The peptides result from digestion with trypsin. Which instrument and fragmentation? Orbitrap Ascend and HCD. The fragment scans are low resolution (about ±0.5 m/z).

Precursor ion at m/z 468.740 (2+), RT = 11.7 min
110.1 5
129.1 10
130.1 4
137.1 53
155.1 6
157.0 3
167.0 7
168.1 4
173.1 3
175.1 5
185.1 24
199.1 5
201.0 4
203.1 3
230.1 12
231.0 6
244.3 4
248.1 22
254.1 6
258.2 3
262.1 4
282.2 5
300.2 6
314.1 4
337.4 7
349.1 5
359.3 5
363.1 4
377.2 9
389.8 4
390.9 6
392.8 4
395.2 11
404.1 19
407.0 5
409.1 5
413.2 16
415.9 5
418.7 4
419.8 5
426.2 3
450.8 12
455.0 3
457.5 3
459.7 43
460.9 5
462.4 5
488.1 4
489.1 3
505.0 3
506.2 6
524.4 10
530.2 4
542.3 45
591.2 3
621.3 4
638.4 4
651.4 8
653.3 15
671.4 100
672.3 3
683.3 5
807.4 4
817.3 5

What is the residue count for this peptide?
The peptide is 7 residues long.

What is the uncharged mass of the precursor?
935.465 Da; that is (m/z − 1.00728) times 2.

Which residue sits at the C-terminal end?
R = arginine.

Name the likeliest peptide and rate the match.
EK[Label:13C(6)15N(2)]EELDR[Label:13C(6)15N(4)] [99%]

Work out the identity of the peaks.
| m/z | ion |
|---|---|
| 671.4 | y5 |
| 542.3 | y4 |
| 459.7 | p-H2O²⁺ |
| 185.1 | y1 |
| 248.1 | b2-H2O |
| 404.1 | y6²⁺ |
| 413.2 | y3 |
| 653.3 | y5-H2O |
| 395.2 | b3 |
| 524.4 | b4 or y4-H2O |
| 377.2 | b3-H2O |
| 300.2 | y2 |
| 506.2 | b4-H2O |
| 282.2 | y2-H2O |
| 807.4 | y6 |
| 672.3 | y5 iso1 |

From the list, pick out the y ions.
y1, y2, y3, y4, y5 and y6.